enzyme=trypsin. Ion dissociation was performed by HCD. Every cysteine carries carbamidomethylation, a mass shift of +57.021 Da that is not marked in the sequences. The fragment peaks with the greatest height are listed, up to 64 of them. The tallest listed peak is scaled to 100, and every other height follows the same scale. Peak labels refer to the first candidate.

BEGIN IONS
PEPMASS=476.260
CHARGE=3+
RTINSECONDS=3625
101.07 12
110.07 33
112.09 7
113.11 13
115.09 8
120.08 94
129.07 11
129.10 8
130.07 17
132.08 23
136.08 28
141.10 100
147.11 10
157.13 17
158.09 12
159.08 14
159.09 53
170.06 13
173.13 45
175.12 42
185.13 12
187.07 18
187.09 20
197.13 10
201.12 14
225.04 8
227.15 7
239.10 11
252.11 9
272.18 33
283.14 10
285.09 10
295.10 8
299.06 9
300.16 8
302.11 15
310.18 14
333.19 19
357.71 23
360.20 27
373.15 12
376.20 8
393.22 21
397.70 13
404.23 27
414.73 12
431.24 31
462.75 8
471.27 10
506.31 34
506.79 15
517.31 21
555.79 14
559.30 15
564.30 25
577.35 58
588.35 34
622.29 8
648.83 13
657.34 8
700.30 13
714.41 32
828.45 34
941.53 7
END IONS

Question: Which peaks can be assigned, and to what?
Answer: {"110.07": "immonium H", "112.09": "immonium R-NH3", "120.08": "immonium F", "157.13": "int(AL-CO)", "158.09": "y1-NH3", "159.08": "int(DA-CO)", "159.09": "immonium W", "175.12": "y1", "185.13": "int(AL)", "187.07": "int(DA)", "252.11": "int(NH)", "272.18": "a2", "302.11": "int(WD)", "357.71": "y6^2", "373.15": "int(WDA)", "376.20": "y3-NH3", "393.22": "y3", "414.73": "y7^2", "462.75": "y8-NH3^2", "471.27": "y8^2", "506.31": "y4", "506.79": "y9^2", "555.79": "y10-NH3^2", "564.30": "y10^2", "577.35": "y5", "648.83": "y11-NH3^2", "657.34": "y11^2", "714.41": "y6", "828.45": "y7", "941.53": "y8"}

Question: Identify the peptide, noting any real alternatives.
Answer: LWDALNHAIFAR
Probability: 99%